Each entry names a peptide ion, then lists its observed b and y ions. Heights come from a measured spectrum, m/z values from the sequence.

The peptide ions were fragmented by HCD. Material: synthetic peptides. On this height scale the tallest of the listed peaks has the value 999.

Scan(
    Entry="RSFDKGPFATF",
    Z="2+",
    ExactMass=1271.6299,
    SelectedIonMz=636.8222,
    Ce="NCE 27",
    mass=np.array([166.086,244.140,267.134,338.171,391.209,394.706,468.240,503.759,506.236,554.283,582.292,634.331,639.314,691.352,767.409,788.405,882.436,935.473,1006.510,1107.558,1116.536]),
    i=np.array([143,29,371,43,86,57,457,928,571,999,128,500,157,300,171,43,29,200,371,29,71]),
    label=["y1","b2","y2","y3","b3","b7²⁺","b8²⁺","b9²⁺","b4","b10²⁺","y5","b5","y6","b6","y7","b7","y8","b8","b9","b10","y10"]
)

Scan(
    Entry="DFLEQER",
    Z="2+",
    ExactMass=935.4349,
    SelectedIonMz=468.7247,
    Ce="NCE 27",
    mass=np.array([175.119,263.103,304.162,337.677,376.187,411.211,432.220,561.263,674.347]),
    i=np.array([55,444,55,89,55,22,266,744,999]),
    label=["y1","b2","y2","y5²⁺","b3","y6²⁺","y3","y4","y5"]
)

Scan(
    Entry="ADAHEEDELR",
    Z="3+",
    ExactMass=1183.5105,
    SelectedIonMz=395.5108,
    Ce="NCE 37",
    mass=np.array([175.119,187.071,288.203,395.167,417.246,464.212,499.731,532.273,661.315,790.358,927.417]),
    i=np.array([759,90,889,20,500,370,20,260,470,999,100]),
    label=["y1","b2","y2","b4","y3","y7²⁺","y8²⁺","y4","y5","y6","y7"]
)